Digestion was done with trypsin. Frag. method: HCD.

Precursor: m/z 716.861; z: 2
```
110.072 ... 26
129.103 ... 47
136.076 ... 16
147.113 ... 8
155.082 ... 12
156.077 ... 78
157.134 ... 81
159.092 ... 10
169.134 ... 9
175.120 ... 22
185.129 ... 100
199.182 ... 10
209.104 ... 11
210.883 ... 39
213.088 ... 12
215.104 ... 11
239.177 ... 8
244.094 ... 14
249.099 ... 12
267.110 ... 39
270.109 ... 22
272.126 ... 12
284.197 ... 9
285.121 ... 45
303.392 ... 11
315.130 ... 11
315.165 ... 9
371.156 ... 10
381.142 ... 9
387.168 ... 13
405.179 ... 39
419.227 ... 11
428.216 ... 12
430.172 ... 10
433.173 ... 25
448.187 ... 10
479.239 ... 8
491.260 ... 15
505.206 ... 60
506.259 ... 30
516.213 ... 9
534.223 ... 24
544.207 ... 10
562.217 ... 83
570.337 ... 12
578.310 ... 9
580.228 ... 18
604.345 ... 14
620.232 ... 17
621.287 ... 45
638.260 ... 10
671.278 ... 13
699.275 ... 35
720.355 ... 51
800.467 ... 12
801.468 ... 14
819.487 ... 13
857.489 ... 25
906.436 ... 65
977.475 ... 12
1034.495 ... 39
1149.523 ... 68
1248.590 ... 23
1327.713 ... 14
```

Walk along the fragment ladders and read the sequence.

Neutral precursor mass: 1431.707 Da, from m/z 716.861 at charge 2+.

y series, C-terminal residue first, counted from water plus a proton (19.018):
y1 147.113: +128.095 = K
y? 419.227: +272.114 = a stretch of undetermined residues
y? 506.259: +87.032 = S
y? 621.287: +115.028 = D
y? 720.355: +99.068 = V
y? 906.436: +186.081 = W
y? 977.475: +71.039 = A
y? 1034.495: +57.020 = G
y? 1149.523: +115.028 = D
y? 1248.590: +99.067 = V
MH+ - last y ion: 184.12 = a mass that would fit A + L/I

The b ions, taken from the N-terminus, build up from a proton (1.007):
b2 185.129: +184.122 = a mass that would fit A + L/I
b3 284.197: +99.068 = V

That gives [184.122 Da]VDGAWVDS[272.114 Da]K; these steps do not settle the rest.

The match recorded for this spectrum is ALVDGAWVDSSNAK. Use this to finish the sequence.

Gap 184.122 -> AL (184.121)
Gap 272.114 -> SNA (272.112)
Calculated mass 1431.699 Da; observed 1431.707 Da.

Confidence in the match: 0.99
Annotated peaks:
y1 +K	147.113
y4 +SNA	419.227
y5 +S	506.259
y6 +D	621.287
y7 +V	720.355
y8 +W	906.436
y9 +A	977.475
y10 +G	1034.495
y11 +D	1149.523
y12 +V	1248.590
b2 +AL	185.129
b3 +V	284.197
y1-H2O	129.103
y3-NH3	315.165
a2	157.134
internal DGA	244.094
internal VDG	272.126
internal DGAW	430.172
imm W	159.092
Another precursor seems to contribute: LKVNAGHVPGTDVGPVISAASR [z=3] - y1 175.120, y5 491.260, y6 604.345, y8 800.467, b8 819.487, y9 857.489